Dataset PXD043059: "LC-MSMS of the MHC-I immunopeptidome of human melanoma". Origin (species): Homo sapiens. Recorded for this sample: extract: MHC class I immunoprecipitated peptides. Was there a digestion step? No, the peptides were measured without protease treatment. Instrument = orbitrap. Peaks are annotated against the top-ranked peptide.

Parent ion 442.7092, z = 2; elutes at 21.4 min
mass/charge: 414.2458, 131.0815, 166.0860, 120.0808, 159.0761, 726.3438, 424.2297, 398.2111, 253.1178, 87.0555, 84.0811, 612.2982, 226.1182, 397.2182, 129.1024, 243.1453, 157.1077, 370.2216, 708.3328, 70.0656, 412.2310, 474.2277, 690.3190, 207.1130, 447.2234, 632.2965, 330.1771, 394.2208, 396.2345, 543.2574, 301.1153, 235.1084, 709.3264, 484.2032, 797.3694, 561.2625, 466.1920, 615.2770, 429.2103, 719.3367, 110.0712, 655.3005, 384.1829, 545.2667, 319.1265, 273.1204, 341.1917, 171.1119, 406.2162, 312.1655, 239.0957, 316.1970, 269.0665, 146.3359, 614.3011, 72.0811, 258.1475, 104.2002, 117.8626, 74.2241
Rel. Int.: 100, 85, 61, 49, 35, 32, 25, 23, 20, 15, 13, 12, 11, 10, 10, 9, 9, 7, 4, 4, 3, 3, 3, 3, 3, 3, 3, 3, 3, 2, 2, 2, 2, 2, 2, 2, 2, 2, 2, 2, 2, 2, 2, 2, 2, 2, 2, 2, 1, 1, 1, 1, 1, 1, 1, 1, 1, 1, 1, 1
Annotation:
ion	m/z
y1 +F	166.0860
y2 +S	253.1178
y5 +SGS	484.2032
y6 +K	612.2982
y7 +N	726.3438
b2 +SA	159.0761
b3 +N	273.1204
b6 +KSG	545.2667
b7 +S	632.2965
b8 +S	719.3367
y2-H2O	235.1084
y5-H2O	466.1920
y7-H2O	708.3328
b4-NH3	384.1829
b7-NH3	615.2770
a2	131.0815
internal NK	243.1453
internal NKS-H2O	312.1655
internal SGSS	319.1265
internal NKS	330.1771
K-NH3 immonium	84.0811
N immonium	87.0555
F immonium	120.0808
Peptide: SANKSGSSF (very strong)
Modifications: none
Molecular formula: C36H57N11O15
Mass error: +0.3 ppm
Bonds covered: 6 of 8
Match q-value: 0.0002
Organism: Homo sapiens
Precursor neutral mass: 883.404 Da
Residues whose order the peaks leave open: S1-A2, S5-G6